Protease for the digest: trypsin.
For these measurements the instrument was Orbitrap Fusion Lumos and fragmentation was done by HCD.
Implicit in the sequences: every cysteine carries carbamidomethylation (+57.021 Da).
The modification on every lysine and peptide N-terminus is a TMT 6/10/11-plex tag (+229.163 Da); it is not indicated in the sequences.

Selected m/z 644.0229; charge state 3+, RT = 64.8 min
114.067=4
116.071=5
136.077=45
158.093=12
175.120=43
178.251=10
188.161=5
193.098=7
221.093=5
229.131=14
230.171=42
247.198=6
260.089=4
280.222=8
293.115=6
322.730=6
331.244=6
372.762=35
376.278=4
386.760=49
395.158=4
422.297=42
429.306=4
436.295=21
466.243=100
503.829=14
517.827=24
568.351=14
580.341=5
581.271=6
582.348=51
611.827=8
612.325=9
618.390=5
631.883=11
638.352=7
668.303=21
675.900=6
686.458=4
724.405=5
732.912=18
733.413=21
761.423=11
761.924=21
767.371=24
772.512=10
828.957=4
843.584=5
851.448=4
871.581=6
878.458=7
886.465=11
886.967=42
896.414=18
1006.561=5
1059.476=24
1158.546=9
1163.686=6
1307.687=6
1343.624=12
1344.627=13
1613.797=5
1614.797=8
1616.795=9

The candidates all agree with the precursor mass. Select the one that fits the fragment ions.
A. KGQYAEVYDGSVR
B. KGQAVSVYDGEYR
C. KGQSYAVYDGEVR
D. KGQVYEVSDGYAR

The answer is D.

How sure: 0.99
Matched peaks: 466.24 [y4], 582.35 [b6++], 386.76 [b3++], 136.08 [imm Y], 175.12 [y1], 230.17 [tag ion], 1059.48 [y9], 517.83 [b5++], 767.37 [y7], 436.30 [b4++], 733.41 [b9++ iso1], 668.30 [y6], 732.91 [b9++], 896.41 [y8], 229.13 [y2-NH3], 1344.63 [y12 iso1], 158.09 [y1-NH3], 1343.62 [y12], 631.88 [b7++], 761.42 [b10++], 772.51 [b3], 1158.55 [y10], 193.10 [GY-CO internal], 638.35 [prec-NH3+++], 293.12 [YE internal], 322.73 [b2++], 581.27 [y5], 871.58 [b4], 1163.69 [b6], 724.41 [b9-NH3++], 221.09 [GY internal], 843.58 [a4], 260.09 [SDG internal]